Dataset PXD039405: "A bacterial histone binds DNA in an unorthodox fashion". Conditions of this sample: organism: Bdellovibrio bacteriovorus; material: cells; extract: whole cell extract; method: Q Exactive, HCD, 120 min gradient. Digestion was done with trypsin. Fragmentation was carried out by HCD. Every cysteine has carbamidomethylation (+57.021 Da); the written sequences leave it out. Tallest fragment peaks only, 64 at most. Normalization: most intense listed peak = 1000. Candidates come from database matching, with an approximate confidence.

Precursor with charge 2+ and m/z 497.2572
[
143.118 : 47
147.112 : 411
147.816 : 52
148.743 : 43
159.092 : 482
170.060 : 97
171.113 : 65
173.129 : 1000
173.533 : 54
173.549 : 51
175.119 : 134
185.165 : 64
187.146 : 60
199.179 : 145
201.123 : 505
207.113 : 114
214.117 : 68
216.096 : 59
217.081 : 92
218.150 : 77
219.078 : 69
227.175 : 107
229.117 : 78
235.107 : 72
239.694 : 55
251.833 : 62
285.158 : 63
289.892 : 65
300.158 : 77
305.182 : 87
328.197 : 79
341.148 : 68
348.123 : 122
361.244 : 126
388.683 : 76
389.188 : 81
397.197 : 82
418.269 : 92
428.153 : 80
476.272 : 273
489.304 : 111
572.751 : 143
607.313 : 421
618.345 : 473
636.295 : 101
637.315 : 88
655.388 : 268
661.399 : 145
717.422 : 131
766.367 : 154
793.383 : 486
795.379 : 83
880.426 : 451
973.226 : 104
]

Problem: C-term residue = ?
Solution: Lysine, i.e. K.

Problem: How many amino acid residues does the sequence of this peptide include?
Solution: The peptide is 8 residues long.

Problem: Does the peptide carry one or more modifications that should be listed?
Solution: No.

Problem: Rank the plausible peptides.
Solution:
1. LSWMDTIK (99%)

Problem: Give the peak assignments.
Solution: y1 (147.11) | W immonium (159.09) | a2 (173.13) | b2 (201.12) | int. DT (217.08) | int. MDT (348.12) | y3 (361.24) | y6-NH3²⁺ (388.68) | y6²⁺ (397.20) | y4 (476.27) | y5 (607.31) | y6 (793.38) | y7 (880.43)

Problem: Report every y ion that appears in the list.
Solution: y1, y3, y4, y5, y6 and y7.